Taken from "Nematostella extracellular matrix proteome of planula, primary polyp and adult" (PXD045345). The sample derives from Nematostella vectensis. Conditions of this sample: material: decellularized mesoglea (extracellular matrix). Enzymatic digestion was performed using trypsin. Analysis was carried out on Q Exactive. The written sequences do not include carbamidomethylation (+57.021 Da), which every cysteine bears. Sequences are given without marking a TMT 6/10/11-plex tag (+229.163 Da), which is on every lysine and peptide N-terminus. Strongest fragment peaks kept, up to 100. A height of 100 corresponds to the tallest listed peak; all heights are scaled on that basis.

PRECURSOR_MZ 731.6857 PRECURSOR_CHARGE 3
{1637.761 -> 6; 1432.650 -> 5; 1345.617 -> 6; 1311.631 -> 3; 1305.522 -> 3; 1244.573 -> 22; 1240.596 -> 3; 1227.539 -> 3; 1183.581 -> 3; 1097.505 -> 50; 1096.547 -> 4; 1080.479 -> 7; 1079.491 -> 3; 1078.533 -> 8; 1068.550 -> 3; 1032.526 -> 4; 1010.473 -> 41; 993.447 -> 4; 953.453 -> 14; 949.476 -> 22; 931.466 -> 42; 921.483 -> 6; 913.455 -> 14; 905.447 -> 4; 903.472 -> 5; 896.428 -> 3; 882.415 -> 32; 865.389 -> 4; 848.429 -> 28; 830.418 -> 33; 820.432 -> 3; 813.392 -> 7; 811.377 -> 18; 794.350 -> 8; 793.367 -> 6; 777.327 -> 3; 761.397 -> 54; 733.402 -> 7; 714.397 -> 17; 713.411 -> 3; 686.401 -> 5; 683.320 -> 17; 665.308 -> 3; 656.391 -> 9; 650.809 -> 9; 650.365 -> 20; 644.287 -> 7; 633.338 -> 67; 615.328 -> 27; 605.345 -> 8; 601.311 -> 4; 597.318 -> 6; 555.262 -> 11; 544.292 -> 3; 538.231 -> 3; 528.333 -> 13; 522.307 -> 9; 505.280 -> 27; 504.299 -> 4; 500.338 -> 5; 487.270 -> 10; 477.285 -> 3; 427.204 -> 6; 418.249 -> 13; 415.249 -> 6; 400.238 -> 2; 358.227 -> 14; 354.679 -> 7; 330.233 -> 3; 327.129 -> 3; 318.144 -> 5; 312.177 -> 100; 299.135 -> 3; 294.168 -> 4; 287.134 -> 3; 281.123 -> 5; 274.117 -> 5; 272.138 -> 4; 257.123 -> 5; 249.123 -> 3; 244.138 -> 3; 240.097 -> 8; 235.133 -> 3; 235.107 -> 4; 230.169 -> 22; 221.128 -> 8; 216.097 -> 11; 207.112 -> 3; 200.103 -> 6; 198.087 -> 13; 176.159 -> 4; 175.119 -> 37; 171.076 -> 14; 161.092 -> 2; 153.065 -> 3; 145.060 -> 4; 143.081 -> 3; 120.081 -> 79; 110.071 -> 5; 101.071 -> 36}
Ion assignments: y1 at 175.119, y2 at 312.177, y3 at 427.204, y4 at 555.262, y5 at 683.320, y6 at 811.377, y7 at 882.415, y8 at 953.453, y9 at 1010.473, y10 at 1097.505, y11 at 1244.573, y12 at 1345.617, y13 at 1432.650, b2 at 418.249, b3 at 505.280, b4 at 633.338, b5 at 761.397, b6 at 848.429, b7 at 949.476, b8 at 1096.547, b9 at 1183.581, b10 at 1240.596, b11 at 1311.631, y2-H2O at 294.168, y4-NH3 at 538.231, y5-H2O at 665.308, y6-H2O at 793.367, y6-NH3 at 794.350, y7-NH3 at 865.389, y9-NH3 at 993.447, y10-H2O at 1079.491, y10-NH3 at 1080.479, y11-NH3 at 1227.539, b2-H2O at 400.238, b3-H2O at 487.270, b4-H2O at 615.328, b6-H2O at 830.418, b7-H2O at 931.466, b8-H2O at 1078.533, a3 at 477.285, a4 at 605.345, a5 at 733.402, a6 at 820.432, a7 at 921.483, a8 at 1068.550, internal AA at 143.081, internal SG at 145.060, internal SQ-H2O at 198.087, internal AQ at 200.103, internal FS-CO at 207.112, internal SQ at 216.097, internal TF-CO at 221.128, internal FS at 235.107, internal TF at 249.123, internal QQ at 257.123, internal SGAA at 287.134, Imm-Q at 101.071, Imm-H at 110.071, Imm-F at 120.081, intact tag at 230.169
Candidates: {"TSSQQSTFSGAAQQQDHR": "99%"}
Modified residues: only the fixed ones
Calculated monoisotopic mass: 2192.0409 Da
Precursor error: -2.6 ppm
Explained intensity: 79%
Cleavages seen: 16 of 17
Species: Nematostella vectensis
Measured neutral mass: 2192.035 Da